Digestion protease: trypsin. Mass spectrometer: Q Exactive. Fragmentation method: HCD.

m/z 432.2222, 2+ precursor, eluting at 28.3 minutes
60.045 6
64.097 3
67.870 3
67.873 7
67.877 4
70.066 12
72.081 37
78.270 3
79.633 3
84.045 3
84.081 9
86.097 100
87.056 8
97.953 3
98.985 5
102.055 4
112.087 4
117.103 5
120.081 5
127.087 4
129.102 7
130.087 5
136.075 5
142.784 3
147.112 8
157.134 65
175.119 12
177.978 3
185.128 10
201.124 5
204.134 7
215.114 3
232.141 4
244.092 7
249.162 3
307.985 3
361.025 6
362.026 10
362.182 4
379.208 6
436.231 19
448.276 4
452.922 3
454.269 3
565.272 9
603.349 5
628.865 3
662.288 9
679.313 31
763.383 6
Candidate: AINEGFGR
Estimated confidence: 99%
Mass error: +0.2 ppm
Explained intensity: 61%
Cleavages seen: 6 of 7
Order taken from the database: A1-I2
Identified fragments:
60.045 6 unassigned
64.097 3 unassigned
67.870 3 unassigned
67.873 7 unassigned
67.877 4 unassigned
70.066 12 unassigned
72.081 37 unassigned
78.270 3 unassigned
79.633 3 unassigned
84.045 3 E-H2O immonium
84.081 9 unassigned
86.097 100 L/I immonium
87.056 8 N immonium
97.953 3 unassigned
98.985 5 unassigned
102.055 4 E immonium
112.087 4 R-NH3 immonium
117.103 5 unassigned
120.081 5 F immonium
127.087 4 unassigned
129.102 7 unassigned
130.087 5 unassigned
136.075 5 unassigned
142.784 3 unassigned
147.112 8 unassigned
157.134 65 a(2)
175.119 12 y(1)
177.978 3 unassigned
185.128 10 b(2)
201.124 5 unassigned
204.134 7 unassigned
215.114 3 y(2)-NH3
232.141 4 y(2)
244.092 7 internal NE
249.162 3 unassigned
307.985 3 unassigned
361.025 6 unassigned
362.026 10 unassigned
362.182 4 y(3)-NH3
379.208 6 y(3)
436.231 19 y(4)
448.276 4 unassigned
452.922 3 unassigned
454.269 3 unassigned
565.272 9 y(5)
603.349 5 unassigned
628.865 3 unassigned
662.288 9 y(6)-NH3
679.313 31 y(6)
763.383 6 unassigned